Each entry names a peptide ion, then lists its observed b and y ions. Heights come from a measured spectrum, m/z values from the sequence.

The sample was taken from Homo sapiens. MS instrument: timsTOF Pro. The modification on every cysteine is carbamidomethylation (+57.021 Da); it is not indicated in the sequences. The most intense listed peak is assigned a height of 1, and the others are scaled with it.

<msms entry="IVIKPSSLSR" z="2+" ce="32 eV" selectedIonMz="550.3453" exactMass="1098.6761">
<mz>326.244 375.235 462.267 549.299 646.352 774.447 887.531 986.599</mz>
<intensity>0.16 0.18 0.20 0.06 1.00 0.20 0.14 0.15</intensity>
<label>"b3" "y3" "y4" "y5" "y6" "y7" "y8" "y9"</label>
</msms>

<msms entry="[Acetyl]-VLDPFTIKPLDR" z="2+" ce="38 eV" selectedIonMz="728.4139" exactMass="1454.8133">
<mz>255.170 370.197 403.230 467.250 500.283 614.318 628.378 715.366 741.462 842.509 989.578 1086.631 1201.658</mz>
<intensity>0.27 0.57 0.16 0.32 1.00 0.14 0.74 0.24 0.30 0.73 0.24 0.68 0.64</intensity>
<label>"b2" "b3" "y3" "b4" "y4" "b5" "y5" "b6" "y6" "y7" "y8" "y9" "y10"</label>
</msms>

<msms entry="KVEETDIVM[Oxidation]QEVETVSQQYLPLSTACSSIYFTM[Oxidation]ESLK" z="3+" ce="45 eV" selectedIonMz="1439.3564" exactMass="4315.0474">
<mz>724.355 815.415 975.963 1032.505 1034.486 1061.518 1183.575 1318.620 1417.688 1541.733 1546.730 1641.791</mz>
<intensity>0.43 0.22 1.00 0.71 0.59 0.49 0.44 0.23 0.23 0.79 0.89 0.45</intensity>
<label>"y6" "b7" "y17^2" "y18^2" "y8" "b9" "b20^2" "b11" "b12" "b27^2" "b13" "b29^2"</label>
</msms>

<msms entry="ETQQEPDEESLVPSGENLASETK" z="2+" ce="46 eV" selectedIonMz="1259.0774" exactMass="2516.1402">
<mz>464.235 487.215 535.272 616.257 648.356 713.310 828.337 891.442 957.380 1086.422 1132.548 1231.616 1385.607 1431.733</mz>
<intensity>0.41 0.55 0.34 0.70 0.30 0.32 0.32 0.51 0.50 0.22 0.67 1.00 0.32 0.24</intensity>
<label>"y4" "b4" "y5" "b5" "y6" "b6" "b7" "y8" "b8" "b9" "y11" "y12" "b12" "y14"</label>
</msms>

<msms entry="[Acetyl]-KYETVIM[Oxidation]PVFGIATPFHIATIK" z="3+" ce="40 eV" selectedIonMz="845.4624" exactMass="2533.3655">
<mz>332.171 334.176 361.245 388.713 432.282 462.231 463.219 463.777 510.757 514.300 545.366 549.819 560.291 564.266 633.826 634.872 662.336 663.335 682.425 708.406 776.419 806.466 879.984 923.454 926.546 926.981 936.526 995.511 1027.594 1036.584 1052.053 1098.631 1119.575 1194.637 1211.715 1266.644 1268.736 1323.665 1415.805 1436.749</mz>
<intensity>0.41 0.04 0.28 0.20 0.45 0.45 0.28 0.29 0.22 0.34 0.21 0.36 0.26 0.18 0.27 0.28 0.27 0.29 0.12 0.21 0.41 0.42 0.22 0.66 1.00 0.05 0.22 0.27 0.23 0.14 0.33 0.19 0.34 0.42 0.05 0.16 0.05 0.24 0.05 0.24</intensity>
<label>"b5^2" "b2" "y3" "b6^2" "y4" "b7^2" "b3" "y8^2" "b8^2" "y9^2" "y5" "y10^2" "b9^2" "b4" "b10^2" "y12^2" "b11^2" "b5" "y6" "y13^2" "b6" "y15^2" "y16^2" "b7" "y8" "b16^2" "y17^2" "b17^2" "y9" "y19^2" "b18^2" "y10" "b9" "b21^2" "y11" "b10" "y12" "b11" "y13" "b12"</label>
</msms>

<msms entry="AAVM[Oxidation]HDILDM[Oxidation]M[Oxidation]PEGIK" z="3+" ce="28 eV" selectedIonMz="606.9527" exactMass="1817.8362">
<mz>272.160 317.218 377.681 389.185 419.196 446.261 476.709 491.737 526.244 533.251 543.314 565.254 638.772 641.271 690.349 754.355 789.354 837.384 838.888 867.439 874.407 952.411 982.466 1065.495 1129.502 1178.580 1276.537 1293.606</mz>
<intensity>0.51 0.39 0.52 0.42 0.65 0.21 0.57 0.89 0.47 0.56 0.81 0.47 0.66 1.00 0.44 0.57 0.17 0.19 0.25 0.49 0.38 0.09 0.31 0.28 0.22 0.24 0.08 0.42</intensity>
<label>"y5^2" "y3" "b7^2" "b4" "y7^2" "y4" "y8^2" "b9^2" "b5" "y9^2" "y5" "b10^2" "b11^2" "b6" "y6" "b7" "y13^2" "y7" "y14^2" "b8" "y15^2" "y8" "b9" "y9" "b10" "y10" "b11" "y11"</label>
</msms>

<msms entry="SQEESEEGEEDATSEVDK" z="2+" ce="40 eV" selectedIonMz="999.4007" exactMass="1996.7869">
<mz>262.140 361.208 474.183 561.215 577.283 678.330 690.258 749.368 819.300 864.395 993.437 1005.364 1122.480 1134.407 1179.501 1308.544 1437.586</mz>
<intensity>0.77 0.71 0.23 1.00 0.11 0.62 0.42 0.13 0.23 0.75 0.52 0.37 0.11 0.43 0.38 0.39 0.49</intensity>
<label>"y2" "y3" "b4" "b5" "y5" "y6" "b6" "y7" "b7" "y8" "y9" "b9" "y10" "b10" "y11" "y12" "y13"</label>
</msms>

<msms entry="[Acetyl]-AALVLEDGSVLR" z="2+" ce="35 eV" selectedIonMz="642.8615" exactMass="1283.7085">
<mz>298.176 387.271 397.245 474.303 510.329 531.325 646.352 775.394 888.479 987.547 1100.631</mz>
<intensity>0.40 0.27 0.77 0.23 0.26 0.44 0.36 1.00 0.84 0.55 0.25</intensity>
<label>"b3" "y3" "b4" "y4" "b5" "y5" "y6" "y7" "y8" "y9" "y10"</label>
</msms>

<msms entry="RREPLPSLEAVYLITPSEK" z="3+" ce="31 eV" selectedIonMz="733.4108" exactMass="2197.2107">
<mz>276.155 326.698 363.187 442.252 460.240 475.283 539.804 561.288 575.322 624.857 706.388 762.930 787.456 819.472 869.996 878.990 949.558 950.519 962.039 1026.560 1149.637</mz>
<intensity>0.24 0.44 0.40 0.39 1.00 0.17 0.73 0.49 0.35 0.99 0.46 0.62 0.08 0.28 0.36 0.43 0.41 0.17 0.34 0.48 0.23</intensity>
<label>"y2" "b5^2" "y3" "b3" "y4" "b8^2" "b9^2" "y5" "b10^2" "b11^2" "b12^2" "b13^2" "y7" "b14^2" "b15^2" "y16^2" "b8" "y8" "b17^2" "b18^2" "b10"</label>
</msms>